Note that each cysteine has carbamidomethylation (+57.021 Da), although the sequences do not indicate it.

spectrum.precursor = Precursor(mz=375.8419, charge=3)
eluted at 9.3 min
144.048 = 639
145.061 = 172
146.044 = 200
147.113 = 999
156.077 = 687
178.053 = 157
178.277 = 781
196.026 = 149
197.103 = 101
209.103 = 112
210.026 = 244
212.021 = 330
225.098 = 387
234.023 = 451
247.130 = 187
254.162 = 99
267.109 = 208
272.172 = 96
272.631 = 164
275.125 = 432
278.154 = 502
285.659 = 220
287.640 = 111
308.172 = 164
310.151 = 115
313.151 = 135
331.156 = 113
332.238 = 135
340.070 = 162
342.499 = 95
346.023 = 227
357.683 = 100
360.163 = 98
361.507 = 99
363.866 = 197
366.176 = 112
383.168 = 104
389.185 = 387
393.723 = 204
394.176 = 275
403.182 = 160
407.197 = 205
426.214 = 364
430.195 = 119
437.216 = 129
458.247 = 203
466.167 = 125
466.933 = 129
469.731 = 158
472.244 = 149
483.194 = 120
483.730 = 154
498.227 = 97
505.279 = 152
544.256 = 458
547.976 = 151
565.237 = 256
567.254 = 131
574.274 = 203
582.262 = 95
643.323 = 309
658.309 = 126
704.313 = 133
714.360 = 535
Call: [Carbamyl]-GSSHAVHEMK, probability 0.75
Assigned peaks:
m/z 147.113: y1
m/z 272.631: y4++
m/z 278.154: y2
m/z 308.172: internal HAV
m/z 342.499: y9+++
m/z 357.683: y6++
m/z 360.163: b7++
m/z 366.176: internal VHE
m/z 383.168: internal SSHA
m/z 389.185: y3-H2O
m/z 407.197: y3
m/z 426.214: y7++
m/z 437.216: internal AVHE
m/z 469.731: y8++
m/z 483.194: b5
m/z 544.256: y4
m/z 582.262: b6
m/z 643.323: y5
m/z 714.360: y6

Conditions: The study's record names Homo sapiens and Mus musculus. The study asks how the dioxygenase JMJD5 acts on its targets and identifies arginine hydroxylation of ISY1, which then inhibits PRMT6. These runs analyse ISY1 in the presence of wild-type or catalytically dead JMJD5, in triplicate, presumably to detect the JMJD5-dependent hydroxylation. Conditions of this sample: genotype: JMJD5 wild type. The enzyme used for digestion was trypsin. Spectra from Orbitrap Fusion Lumos, fragmentation method HCD.